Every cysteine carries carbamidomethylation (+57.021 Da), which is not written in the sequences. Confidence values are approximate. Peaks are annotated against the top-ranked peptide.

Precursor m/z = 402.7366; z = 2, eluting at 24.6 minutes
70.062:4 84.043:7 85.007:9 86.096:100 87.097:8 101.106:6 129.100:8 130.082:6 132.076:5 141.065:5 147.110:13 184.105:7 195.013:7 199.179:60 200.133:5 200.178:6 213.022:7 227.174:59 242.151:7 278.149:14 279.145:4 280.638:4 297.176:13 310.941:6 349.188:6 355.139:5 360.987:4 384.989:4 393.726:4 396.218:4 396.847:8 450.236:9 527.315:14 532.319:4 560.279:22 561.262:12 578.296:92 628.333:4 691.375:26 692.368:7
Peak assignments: 84.043 [imm. Q-17]; 86.096 [imm. L/I]; 101.106 [imm. K]; 129.100 [y1-18]; 147.110 [y1]; 199.179 [a2]; 227.174 [b2]; 278.149 [y2]; 349.188 [y3]; 393.726 [precursor-18^2]; 450.236 [y4]; 527.315 [b5]; 560.279 [y5-18]; 561.262 [y5-17]; 578.296 [y5]; 691.375 [y6]
First choice: LLQTAMK (prob. 0.99)
Modified residues: none
Molecular formula: C35H65N9O10S
Precursor error: +1.4 ppm
Cleavages seen: 6 of 6
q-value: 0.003
Stretches of unproven order: none

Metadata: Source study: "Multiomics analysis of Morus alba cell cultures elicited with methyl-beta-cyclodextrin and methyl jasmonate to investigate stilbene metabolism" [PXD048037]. Species of origin: Morus alba. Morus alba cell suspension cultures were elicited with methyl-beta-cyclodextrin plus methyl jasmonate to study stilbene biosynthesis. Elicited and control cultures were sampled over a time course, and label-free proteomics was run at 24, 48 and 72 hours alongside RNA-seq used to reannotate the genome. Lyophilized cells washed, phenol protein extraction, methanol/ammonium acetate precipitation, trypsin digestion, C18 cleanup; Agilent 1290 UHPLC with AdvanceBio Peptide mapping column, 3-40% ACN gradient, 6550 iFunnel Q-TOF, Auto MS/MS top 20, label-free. Digestion enzyme: trypsin. These are CID spectra acquired on 6550 iFunnel Q-TOF LC/MS.